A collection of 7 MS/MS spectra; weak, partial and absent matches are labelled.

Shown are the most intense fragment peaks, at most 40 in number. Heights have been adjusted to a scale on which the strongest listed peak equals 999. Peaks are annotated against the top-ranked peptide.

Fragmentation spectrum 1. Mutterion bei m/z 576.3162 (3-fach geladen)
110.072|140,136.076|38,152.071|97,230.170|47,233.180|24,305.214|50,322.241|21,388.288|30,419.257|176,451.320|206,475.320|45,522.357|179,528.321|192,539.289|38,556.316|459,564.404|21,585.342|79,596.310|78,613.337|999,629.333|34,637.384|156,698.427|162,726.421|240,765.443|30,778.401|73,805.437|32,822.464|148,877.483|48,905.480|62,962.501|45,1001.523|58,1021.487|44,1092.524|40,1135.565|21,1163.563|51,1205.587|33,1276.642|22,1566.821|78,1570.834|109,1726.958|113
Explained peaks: none made
Rank 1: not identified

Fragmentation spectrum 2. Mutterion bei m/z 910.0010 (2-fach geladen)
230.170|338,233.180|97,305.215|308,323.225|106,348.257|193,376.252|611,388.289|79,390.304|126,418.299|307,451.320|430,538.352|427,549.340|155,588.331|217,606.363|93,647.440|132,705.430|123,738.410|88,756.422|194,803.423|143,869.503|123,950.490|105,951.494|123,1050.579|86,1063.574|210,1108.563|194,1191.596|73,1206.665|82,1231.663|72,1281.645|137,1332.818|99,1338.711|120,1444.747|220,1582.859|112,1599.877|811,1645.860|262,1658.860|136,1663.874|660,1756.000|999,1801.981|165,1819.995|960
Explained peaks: 451.320 [y1]; 305.215 [cleaved tag]; 418.299 [b1]; 1108.563 [b8]; 549.340 [b2]; 647.440 [y3-CH4SO]; 390.304 [a1]; 705.430 [b4]; 606.363 [b3]; 1050.579 [y7-CH4SO]; 1206.665 [y9-CH4SO]; 1191.596 [b9-CH4SO]
Rank 1: (tmtpro)-LMGVNSSDM(ox)LK(tmtpro) (85%)
Formula: C65[13C]14H137N15[15N]4O24S2; Monoisotopic mass: 1817.9876 Da; Intensity explained: 21%; Source protein: Myosin heavy chain, cardiac muscle isoform isoform X3 (LOC103050634, A0A9F2QWV4)

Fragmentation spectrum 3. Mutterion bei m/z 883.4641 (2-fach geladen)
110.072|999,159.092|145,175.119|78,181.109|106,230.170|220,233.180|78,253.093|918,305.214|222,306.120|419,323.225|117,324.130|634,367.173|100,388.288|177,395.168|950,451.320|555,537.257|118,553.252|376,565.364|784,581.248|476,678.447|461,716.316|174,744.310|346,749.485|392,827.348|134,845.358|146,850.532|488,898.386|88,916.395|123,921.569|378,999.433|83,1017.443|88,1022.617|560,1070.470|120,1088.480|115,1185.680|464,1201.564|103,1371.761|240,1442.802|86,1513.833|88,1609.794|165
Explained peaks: 110.072 [imm(H)]; 395.168 [b4]; 253.093 [b2]; 565.364 [y2]; 324.130 [b3]; 1022.617 [y7]; 451.320 [y1]; 850.532 [y5]; 581.248 [b5]; 1185.680 [y8]; 678.447 [y3]; 306.120 [b3-H2O]; 749.485 [y4]; 921.569 [y6]; 553.252 [a5]; 744.310 [b6]; 1371.761 [y9]; 305.214 [cleaved tag]; 716.316 [a6]; 845.358 [b7]; 159.092 [imm(W)]; 827.348 [b7-H2O]; 916.395 [b8]; 1070.470 [b10-H2O]; 1088.480 [b10]; 1201.564 [b11]; 367.173 [a4]; 1513.833 [y11]; 898.386 [b8-H2O]; 1017.443 [b9]; 1442.802 [y10]; 999.433 [b9-H2O]
Rank 1: HDAAWYTATAINK(tmtpro) (99%)
Formula: C74[13C]7H121N19[15N]2O23; Monoisotopic mass: 1764.9120 Da; Intensity explained: 91%; Source protein: Titin (TTN, A0A9F5I8Y1)

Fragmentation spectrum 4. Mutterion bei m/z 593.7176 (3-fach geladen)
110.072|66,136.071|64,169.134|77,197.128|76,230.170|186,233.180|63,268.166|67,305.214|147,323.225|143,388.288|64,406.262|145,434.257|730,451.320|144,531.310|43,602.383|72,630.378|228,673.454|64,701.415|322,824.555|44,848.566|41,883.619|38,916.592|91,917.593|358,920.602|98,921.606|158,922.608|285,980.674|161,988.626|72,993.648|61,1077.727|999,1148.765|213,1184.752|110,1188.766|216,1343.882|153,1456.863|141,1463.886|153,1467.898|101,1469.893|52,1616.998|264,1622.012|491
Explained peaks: 1077.727 [y4]; 434.257 [b1]; 701.415 [b4]; 630.378 [b3]; 1148.765 [y5]; 980.674 [y3]; 305.214 [cleaved tag]; 406.262 [a1]; 451.320 [y1]; 169.134 [int. PV-CO]; 197.128 [int. PV]; 602.383 [a3]; 268.166 [int. PVA]; 531.310 [b2]; 883.619 [y2]
Rank 1: (tmtpro)-EPVAPPK(tmtpro)K(tmtpro) at M+1 (99%)
Formula: C64[13C]21H143N13[15N]6O20; Monoisotopic mass: 1777.1283 Da; Intensity explained: 49%; Source protein: Titin (TTN, A0A9F5I8Y1)

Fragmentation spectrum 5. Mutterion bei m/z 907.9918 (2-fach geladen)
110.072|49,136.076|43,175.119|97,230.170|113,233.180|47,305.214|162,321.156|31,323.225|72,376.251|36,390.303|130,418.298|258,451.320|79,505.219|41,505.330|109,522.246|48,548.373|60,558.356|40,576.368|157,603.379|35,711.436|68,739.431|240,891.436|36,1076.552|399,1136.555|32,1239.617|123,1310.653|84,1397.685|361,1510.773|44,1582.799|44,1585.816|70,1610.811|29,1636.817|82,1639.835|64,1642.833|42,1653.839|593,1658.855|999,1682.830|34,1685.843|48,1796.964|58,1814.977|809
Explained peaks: 1814.977 [precursor]; 1076.552 [y9]; 1397.685 [y12]; 418.298 [b1]; 739.431 [b4]; 305.214 [cleaved tag]; 576.368 [b3]; 390.303 [a1]; 1239.617 [y10]; 505.330 [b2]; 175.119 [y1]; 1310.653 [y11]; 711.436 [a4]; 548.373 [a3]; 522.246 [y3-H2O]; 136.076 [imm(Y)]; 558.356 [b3-H2O]; 891.436 [y7-NH3]; 321.156 [y2-NH3]
Rank 1: (tmtpro)-ISAYPAPTVAW(ox)YR (30%) / (tmtpro)-ISAYPAP(ox)TVAWYR (10%)
The site of the modification is ambiguous.

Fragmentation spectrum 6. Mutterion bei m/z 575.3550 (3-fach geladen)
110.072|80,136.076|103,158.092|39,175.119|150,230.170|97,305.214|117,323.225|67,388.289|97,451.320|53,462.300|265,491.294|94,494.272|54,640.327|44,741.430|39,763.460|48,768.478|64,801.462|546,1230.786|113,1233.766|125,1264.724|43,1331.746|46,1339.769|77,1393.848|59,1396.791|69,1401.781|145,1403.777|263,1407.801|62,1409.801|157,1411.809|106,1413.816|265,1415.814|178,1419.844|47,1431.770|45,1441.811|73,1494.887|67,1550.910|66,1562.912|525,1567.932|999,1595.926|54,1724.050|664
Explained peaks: 1724.050 [precursor]; 801.462 [y7]; 462.300 [b2^2]; 175.119 [y1]; 1233.766 [y8]; 305.214 [cleaved tag]; 1230.786 [b5]; 136.076 [imm(Y)]; 491.294 [b1]; 1393.848 [b6]; 494.272 [y4]; 158.092 [y1-NH3]
Rank 1: (tmtpro)-WK(tmtpro)PPIYVGR (99%)
Formula: C71[13C]14H132N16[15N]4O17; Monoisotopic mass: 1723.0430 Da; Intensity explained: 38%; Source protein: Myomesin-1-like (LOC103061972, A0A9F2QWU4)

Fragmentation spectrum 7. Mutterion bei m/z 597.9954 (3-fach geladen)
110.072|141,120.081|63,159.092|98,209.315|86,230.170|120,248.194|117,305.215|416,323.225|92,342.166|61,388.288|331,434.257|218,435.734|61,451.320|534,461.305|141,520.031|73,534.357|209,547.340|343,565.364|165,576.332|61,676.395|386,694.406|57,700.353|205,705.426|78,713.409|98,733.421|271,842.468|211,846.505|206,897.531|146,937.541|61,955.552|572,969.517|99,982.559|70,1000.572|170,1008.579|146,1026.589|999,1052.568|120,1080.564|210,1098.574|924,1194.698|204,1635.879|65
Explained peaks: 1098.574 [b6]; 451.320 [y1]; 305.215 [cleaved tag]; 676.395 [y3-H2O]; 547.340 [b2]; 733.421 [b3]; 434.257 [b1]; 1080.564 [b6-H2O]; 846.505 [b4]; 565.364 [y2]; 159.092 [imm(W)]; 705.426 [a3]; 694.406 [y3]
Rank 1: (tmtpro)-ELWLIDENK(tmtpro) and an aluminium ion in place of three protons (+23.958 Da), position not fixed by the fragments (90%)
Source protein: Electron transfer flavoprotein-ubiquinone oxidoreductase (ETFDH, A0A9F2R5J8)

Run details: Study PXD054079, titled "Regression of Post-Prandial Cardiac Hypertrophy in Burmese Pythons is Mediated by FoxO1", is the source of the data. Sample species: Python bivittatus. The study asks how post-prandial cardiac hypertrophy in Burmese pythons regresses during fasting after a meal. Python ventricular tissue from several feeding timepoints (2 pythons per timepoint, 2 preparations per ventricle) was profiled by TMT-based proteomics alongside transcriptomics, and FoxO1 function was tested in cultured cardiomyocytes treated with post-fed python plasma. Ventricle lysed in SDS buffer, reduced/alkylated, SP3 digestion with Lys-C/trypsin, TMTpro 16-plex labelling, high-pH reversed-phase fractionation into 12 fractions, nano C18 LC on Q Exactive HF-X, HCD MS2 data-dependent top-15. Enzyme: trypsin. Spectrometer: Q Exactive HF-X. Processing: isotope clusters collapsed and converted to charge 1; other peaks left as measured.